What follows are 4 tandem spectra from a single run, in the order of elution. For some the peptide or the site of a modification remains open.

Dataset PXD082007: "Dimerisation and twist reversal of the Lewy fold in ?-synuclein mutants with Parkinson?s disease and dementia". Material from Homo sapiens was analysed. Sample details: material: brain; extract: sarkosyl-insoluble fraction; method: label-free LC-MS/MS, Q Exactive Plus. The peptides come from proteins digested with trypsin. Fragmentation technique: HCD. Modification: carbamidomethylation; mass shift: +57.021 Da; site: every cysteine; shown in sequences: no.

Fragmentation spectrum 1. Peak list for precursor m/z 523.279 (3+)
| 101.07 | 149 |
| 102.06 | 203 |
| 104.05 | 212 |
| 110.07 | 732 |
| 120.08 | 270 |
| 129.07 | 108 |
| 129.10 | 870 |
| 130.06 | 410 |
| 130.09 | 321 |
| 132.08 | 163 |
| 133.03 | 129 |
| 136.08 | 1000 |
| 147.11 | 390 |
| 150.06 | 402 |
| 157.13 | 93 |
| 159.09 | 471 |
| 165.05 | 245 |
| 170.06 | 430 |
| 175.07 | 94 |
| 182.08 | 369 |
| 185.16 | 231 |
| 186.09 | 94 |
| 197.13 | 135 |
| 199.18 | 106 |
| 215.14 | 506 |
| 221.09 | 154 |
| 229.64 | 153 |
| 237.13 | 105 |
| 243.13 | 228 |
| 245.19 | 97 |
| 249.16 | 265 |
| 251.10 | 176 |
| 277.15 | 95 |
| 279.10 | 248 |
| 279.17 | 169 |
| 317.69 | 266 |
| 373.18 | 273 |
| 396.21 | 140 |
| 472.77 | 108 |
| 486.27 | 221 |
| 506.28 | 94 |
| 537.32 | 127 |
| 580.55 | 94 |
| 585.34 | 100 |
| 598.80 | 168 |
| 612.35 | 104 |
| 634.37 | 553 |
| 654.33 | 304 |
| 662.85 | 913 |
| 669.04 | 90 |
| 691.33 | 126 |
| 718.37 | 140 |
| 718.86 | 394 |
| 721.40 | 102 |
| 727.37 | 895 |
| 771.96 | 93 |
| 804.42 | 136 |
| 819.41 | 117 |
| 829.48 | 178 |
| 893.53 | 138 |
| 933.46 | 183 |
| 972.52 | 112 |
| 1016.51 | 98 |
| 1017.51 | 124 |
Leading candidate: IEYRAWNPFRSK via the M+1 peak, near certain, 99%
Monoisotopic mass: 1565.8103 Da; Species: Homo sapiens
Peak assignments:
| 101.07 | 149 | n/a
| 102.06 | 203 | E immonium
| 104.05 | 212 | n/a
| 110.07 | 732 | n/a
| 120.08 | 270 | F immonium
| 129.07 | 108 | n/a
| 129.10 | 870 | y1-H2O
| 130.06 | 410 | n/a
| 130.09 | 321 | y1-NH3
| 132.08 | 163 | n/a
| 133.03 | 129 | n/a
| 136.08 | 1000 | Y immonium
| 147.11 | 390 | y1
| 150.06 | 402 | n/a
| 157.13 | 93 | n/a
| 159.09 | 471 | W immonium
| 165.05 | 245 | n/a
| 170.06 | 430 | n/a
| 175.07 | 94 | n/a
| 182.08 | 369 | n/a
| 185.16 | 231 | n/a
| 186.09 | 94 | n/a
| 197.13 | 135 | n/a
| 199.18 | 106 | n/a
| 215.14 | 506 | a2
| 221.09 | 154 | n/a
| 229.64 | 153 | n/a
| 237.13 | 105 | n/a
| 243.13 | 228 | b2
| 245.19 | 97 | n/a
| 249.16 | 265 | n/a
| 251.10 | 176 | n/a
| 277.15 | 95 | n/a
| 279.10 | 248 | n/a
| 279.17 | 169 | n/a
| 317.69 | 266 | y5++
| 373.18 | 273 | n/a
| 396.21 | 140 | n/a
| 472.77 | 108 | n/a
| 486.27 | 221 | n/a
| 506.28 | 94 | n/a
| 537.32 | 127 | y4
| 580.55 | 94 | n/a
| 585.34 | 100 | n/a
| 598.80 | 168 | n/a
| 612.35 | 104 | n/a
| 634.37 | 553 | y5
| 654.33 | 304 | y10-NH3++
| 662.85 | 913 | y10++
| 669.04 | 90 | n/a
| 691.33 | 126 | n/a
| 718.37 | 140 | y11-H2O++
| 718.86 | 394 | y11-NH3++
| 721.40 | 102 | n/a
| 727.37 | 895 | y11++
| 771.96 | 93 | n/a
| 804.42 | 136 | n/a
| 819.41 | 117 | b6
| 829.48 | 178 | n/a
| 893.53 | 138 | n/a
| 933.46 | 183 | b7
| 972.52 | 112 | n/a
| 1016.51 | 98 | n/a
| 1017.51 | 124 | n/a

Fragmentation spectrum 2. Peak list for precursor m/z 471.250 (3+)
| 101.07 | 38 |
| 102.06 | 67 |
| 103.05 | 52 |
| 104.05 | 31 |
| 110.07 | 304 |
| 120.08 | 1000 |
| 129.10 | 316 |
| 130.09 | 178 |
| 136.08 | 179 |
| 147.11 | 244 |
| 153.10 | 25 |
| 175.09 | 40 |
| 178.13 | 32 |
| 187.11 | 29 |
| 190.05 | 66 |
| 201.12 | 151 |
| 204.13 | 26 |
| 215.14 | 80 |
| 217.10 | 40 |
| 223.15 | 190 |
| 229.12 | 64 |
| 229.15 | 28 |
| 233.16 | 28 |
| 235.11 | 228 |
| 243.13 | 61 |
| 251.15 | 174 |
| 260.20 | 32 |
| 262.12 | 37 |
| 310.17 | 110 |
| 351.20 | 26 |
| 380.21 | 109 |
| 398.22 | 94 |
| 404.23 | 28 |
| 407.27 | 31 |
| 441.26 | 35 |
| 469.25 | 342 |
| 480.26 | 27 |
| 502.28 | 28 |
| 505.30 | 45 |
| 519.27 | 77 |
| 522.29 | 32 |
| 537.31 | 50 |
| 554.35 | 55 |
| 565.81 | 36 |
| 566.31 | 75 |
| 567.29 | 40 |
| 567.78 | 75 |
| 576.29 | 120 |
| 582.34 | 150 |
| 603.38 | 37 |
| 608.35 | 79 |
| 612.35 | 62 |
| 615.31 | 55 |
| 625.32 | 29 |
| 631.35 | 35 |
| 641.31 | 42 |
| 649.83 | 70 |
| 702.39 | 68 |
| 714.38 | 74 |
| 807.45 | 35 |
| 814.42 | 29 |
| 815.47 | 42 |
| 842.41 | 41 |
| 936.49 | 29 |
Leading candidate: IFNTEQRNVYK, toss-up, 50%; else LFNTEQRNVYK, toss-up, 50%
Peak assignments (best match):
| 101.07 | 38 | Q immonium
| 102.06 | 67 | E immonium
| 103.05 | 52 | n/a
| 104.05 | 31 | n/a
| 110.07 | 304 | n/a
| 120.08 | 1000 | F immonium
| 129.10 | 316 | y1-H2O
| 130.09 | 178 | y1-NH3
| 136.08 | 179 | Y immonium
| 147.11 | 244 | y1
| 153.10 | 25 | n/a
| 175.09 | 40 | n/a
| 178.13 | 32 | n/a
| 187.11 | 29 | n/a
| 190.05 | 66 | n/a
| 201.12 | 151 | n/a
| 204.13 | 26 | n/a
| 215.14 | 80 | n/a
| 217.10 | 40 | n/a
| 223.15 | 190 | n/a
| 229.12 | 64 | n/a
| 229.15 | 28 | n/a
| 233.16 | 28 | a2
| 235.11 | 228 | n/a
| 243.13 | 61 | n/a
| 251.15 | 174 | n/a
| 260.20 | 32 | n/a
| 262.12 | 37 | n/a
| 310.17 | 110 | y2
| 351.20 | 26 | n/a
| 380.21 | 109 | n/a
| 398.22 | 94 | n/a
| 404.23 | 28 | y6++
| 407.27 | 31 | n/a
| 441.26 | 35 | n/a
| 469.25 | 342 | n/a
| 480.26 | 27 | n/a
| 502.28 | 28 | n/a
| 505.30 | 45 | n/a
| 519.27 | 77 | y8++
| 522.29 | 32 | n/a
| 537.31 | 50 | n/a
| 554.35 | 55 | n/a
| 565.81 | 36 | n/a
| 566.31 | 75 | n/a
| 567.29 | 40 | y9-H2O++
| 567.78 | 75 | y9-NH3++
| 576.29 | 120 | y9++
| 582.34 | 150 | n/a
| 603.38 | 37 | n/a
| 608.35 | 79 | n/a
| 612.35 | 62 | n/a
| 615.31 | 55 | n/a
| 625.32 | 29 | n/a
| 631.35 | 35 | n/a
| 641.31 | 42 | y10-NH3++
| 649.83 | 70 | y10++
| 702.39 | 68 | n/a
| 714.38 | 74 | n/a
| 807.45 | 35 | y6
| 814.42 | 29 | n/a
| 815.47 | 42 | n/a
| 842.41 | 41 | n/a
| 936.49 | 29 | y7

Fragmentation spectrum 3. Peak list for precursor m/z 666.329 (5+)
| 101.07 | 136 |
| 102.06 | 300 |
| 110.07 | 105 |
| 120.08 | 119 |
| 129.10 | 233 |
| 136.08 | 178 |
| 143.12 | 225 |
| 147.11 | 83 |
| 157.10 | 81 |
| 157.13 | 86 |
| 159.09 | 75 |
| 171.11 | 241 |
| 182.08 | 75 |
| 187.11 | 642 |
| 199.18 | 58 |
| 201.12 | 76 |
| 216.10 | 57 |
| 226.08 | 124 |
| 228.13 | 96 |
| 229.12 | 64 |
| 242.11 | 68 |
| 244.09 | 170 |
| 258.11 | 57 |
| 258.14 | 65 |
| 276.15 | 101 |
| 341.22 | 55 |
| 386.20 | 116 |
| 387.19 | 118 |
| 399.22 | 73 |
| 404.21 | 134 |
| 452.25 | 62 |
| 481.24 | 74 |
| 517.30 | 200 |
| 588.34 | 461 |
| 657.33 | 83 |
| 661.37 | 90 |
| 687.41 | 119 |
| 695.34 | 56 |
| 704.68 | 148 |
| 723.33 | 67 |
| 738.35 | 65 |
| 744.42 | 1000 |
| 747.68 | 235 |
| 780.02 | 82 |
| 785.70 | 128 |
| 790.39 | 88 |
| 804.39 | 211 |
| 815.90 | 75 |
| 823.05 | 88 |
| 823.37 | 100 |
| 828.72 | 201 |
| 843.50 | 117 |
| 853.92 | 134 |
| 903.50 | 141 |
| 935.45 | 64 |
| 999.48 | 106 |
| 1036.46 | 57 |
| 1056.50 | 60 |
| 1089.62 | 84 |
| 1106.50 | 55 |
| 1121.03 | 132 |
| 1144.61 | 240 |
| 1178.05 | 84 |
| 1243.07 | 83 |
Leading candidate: VAIDVGYRHIDCAHVYQNENEVGVAIQEK via the M+1 peak, near certain, 98%
Monoisotopic mass: 3325.6150 Da; Species: Homo sapiens
Peak assignments:
| 101.07 | 136 | Q immonium
| 102.06 | 300 | E immonium
| 110.07 | 105 | H immonium
| 120.08 | 119 | n/a
| 129.10 | 233 | y1-H2O
| 136.08 | 178 | Y immonium
| 143.12 | 225 | a2
| 147.11 | 83 | y1
| 157.10 | 81 | VG internal
| 157.13 | 86 | n/a
| 159.09 | 75 | n/a
| 171.11 | 241 | b2
| 182.08 | 75 | n/a
| 187.11 | 642 | n/a
| 199.18 | 58 | n/a
| 201.12 | 76 | ID-CO internal
| 216.10 | 57 | NE-CO internal
| 226.08 | 124 | NE-H2O internal
| 228.13 | 96 | GVA internal
| 229.12 | 64 | ID internal
| 242.11 | 68 | n/a
| 244.09 | 170 | NE internal
| 258.11 | 57 | QE internal
| 258.14 | 65 | y2-H2O
| 276.15 | 101 | y2
| 341.22 | 55 | GVAI internal
| 386.20 | 116 | y3-H2O
| 387.19 | 118 | y3-NH3
| 399.22 | 73 | b4
| 404.21 | 134 | y3
| 452.25 | 62 | n/a
| 481.24 | 74 | n/a
| 517.30 | 200 | y4
| 588.34 | 461 | y5
| 657.33 | 83 | n/a
| 661.37 | 90 | n/a
| 687.41 | 119 | y6
| 695.34 | 56 | n/a
| 704.68 | 148 | b18+++
| 723.33 | 67 | n/a
| 738.35 | 65 | n/a
| 744.42 | 1000 | y7
| 747.68 | 235 | b19+++
| 780.02 | 82 | n/a
| 785.70 | 128 | b20+++
| 790.39 | 88 | n/a
| 804.39 | 211 | b14++
| 815.90 | 75 | n/a
| 823.05 | 88 | n/a
| 823.37 | 100 | n/a
| 828.72 | 201 | b21+++
| 843.50 | 117 | y8
| 853.92 | 134 | b15++
| 903.50 | 141 | n/a
| 935.45 | 64 | b16++
| 999.48 | 106 | b17++
| 1036.46 | 57 | n/a
| 1056.50 | 60 | b18++
| 1089.62 | 84 | n/a
| 1106.50 | 55 | n/a
| 1121.03 | 132 | b19++
| 1144.61 | 240 | n/a
| 1178.05 | 84 | b20++
| 1243.07 | 83 | n/a

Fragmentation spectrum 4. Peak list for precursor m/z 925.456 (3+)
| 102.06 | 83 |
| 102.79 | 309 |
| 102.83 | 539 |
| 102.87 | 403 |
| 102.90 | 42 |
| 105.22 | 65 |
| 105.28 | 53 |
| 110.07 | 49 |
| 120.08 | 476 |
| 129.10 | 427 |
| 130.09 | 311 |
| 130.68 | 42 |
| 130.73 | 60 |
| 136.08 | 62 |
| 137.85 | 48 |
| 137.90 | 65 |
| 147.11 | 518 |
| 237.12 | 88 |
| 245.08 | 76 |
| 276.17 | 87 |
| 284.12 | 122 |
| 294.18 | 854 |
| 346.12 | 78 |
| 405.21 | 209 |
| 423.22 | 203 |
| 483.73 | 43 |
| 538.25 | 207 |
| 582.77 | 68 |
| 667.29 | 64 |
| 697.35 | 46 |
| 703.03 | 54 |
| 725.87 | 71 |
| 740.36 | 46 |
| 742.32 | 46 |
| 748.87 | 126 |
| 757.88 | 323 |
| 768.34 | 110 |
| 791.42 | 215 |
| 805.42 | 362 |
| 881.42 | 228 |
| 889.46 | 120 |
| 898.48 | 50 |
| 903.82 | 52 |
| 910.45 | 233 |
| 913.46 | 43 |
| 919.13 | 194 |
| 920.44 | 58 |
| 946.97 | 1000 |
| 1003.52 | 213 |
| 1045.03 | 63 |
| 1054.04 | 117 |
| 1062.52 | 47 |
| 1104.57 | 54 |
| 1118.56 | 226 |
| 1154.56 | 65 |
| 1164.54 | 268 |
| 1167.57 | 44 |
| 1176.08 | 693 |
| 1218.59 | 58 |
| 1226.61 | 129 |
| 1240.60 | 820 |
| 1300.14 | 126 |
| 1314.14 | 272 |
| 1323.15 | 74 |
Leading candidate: TYTQRCRLFVGNLPADITEDEFK via the M+1 peak, near certain, 99%
Monoisotopic mass: 2772.3541 Da; Species: Homo sapiens
Peak assignments:
| 102.06 | 83 | E immonium
| 102.79 | 309 | n/a
| 102.83 | 539 | n/a
| 102.87 | 403 | n/a
| 102.90 | 42 | n/a
| 105.22 | 65 | n/a
| 105.28 | 53 | n/a
| 110.07 | 49 | n/a
| 120.08 | 476 | F immonium
| 129.10 | 427 | y1-H2O
| 130.09 | 311 | y1-NH3
| 130.68 | 42 | n/a
| 130.73 | 60 | n/a
| 136.08 | 62 | Y immonium
| 137.85 | 48 | n/a
| 137.90 | 65 | n/a
| 147.11 | 518 | y1
| 237.12 | 88 | a2
| 245.08 | 76 | ED internal
| 276.17 | 87 | y2-H2O
| 284.12 | 122 | PAD internal
| 294.18 | 854 | y2
| 346.12 | 78 | TED internal
| 405.21 | 209 | y3-H2O
| 423.22 | 203 | y3
| 483.73 | 43 | b7++
| 538.25 | 207 | y4
| 582.77 | 68 | y10++
| 667.29 | 64 | y5
| 697.35 | 46 | n/a
| 703.03 | 54 | n/a
| 725.87 | 71 | n/a
| 740.36 | 46 | b12-NH3++
| 742.32 | 46 | n/a
| 748.87 | 126 | b12++
| 757.88 | 323 | n/a
| 768.34 | 110 | y6
| 791.42 | 215 | n/a
| 805.42 | 362 | b13++
| 881.42 | 228 | y7
| 889.46 | 120 | b15++
| 898.48 | 50 | n/a
| 903.82 | 52 | n/a
| 910.45 | 233 | n/a
| 913.46 | 43 | n/a
| 919.13 | 194 | n/a
| 920.44 | 58 | n/a
| 946.97 | 1000 | b16++
| 1003.52 | 213 | b17++
| 1045.03 | 63 | b18-H2O++
| 1054.04 | 117 | b18++
| 1062.52 | 47 | y18++
| 1104.57 | 54 | n/a
| 1118.56 | 226 | b19++
| 1154.56 | 65 | n/a
| 1164.54 | 268 | y10
| 1167.57 | 44 | b20-NH3++
| 1176.08 | 693 | b20++
| 1218.59 | 58 | n/a
| 1226.61 | 129 | b9
| 1240.60 | 820 | b21++
| 1300.14 | 126 | n/a
| 1314.14 | 272 | n/a
| 1323.15 | 74 | n/a